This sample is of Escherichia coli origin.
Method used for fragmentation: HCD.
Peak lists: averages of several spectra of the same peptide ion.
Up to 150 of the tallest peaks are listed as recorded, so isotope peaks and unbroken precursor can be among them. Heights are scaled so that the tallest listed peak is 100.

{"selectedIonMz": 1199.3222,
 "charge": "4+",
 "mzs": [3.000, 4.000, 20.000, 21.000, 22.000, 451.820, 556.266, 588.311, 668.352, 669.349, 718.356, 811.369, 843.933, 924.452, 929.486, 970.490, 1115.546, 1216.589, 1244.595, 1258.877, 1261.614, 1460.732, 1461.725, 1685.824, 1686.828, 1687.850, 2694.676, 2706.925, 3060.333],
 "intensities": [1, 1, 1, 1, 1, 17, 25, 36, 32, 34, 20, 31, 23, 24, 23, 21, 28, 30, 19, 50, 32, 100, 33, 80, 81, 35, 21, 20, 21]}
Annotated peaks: 588.311: y5 | 929.486: y8 | 1115.546: y10 | 1216.589: y11 | 1460.732: y13 | 1685.824: y15 | 1261.614: b11 | 811.369: b7-H2O | 924.452: b8-H2O | 556.266: internal PLSEE | 668.352: internal PSPC[Carbamidomethyl]II | 669.349: internal PLSEEL | 1461.725: y13 M+1 | 1686.828: y15 M+1 | 1687.850: y15 M+2
Possible peptides:
1. SWPLSEELYGVPSPC[Carbamidomethyl]IISTTEDAVYWQPQPFTGEQNVNAVER	low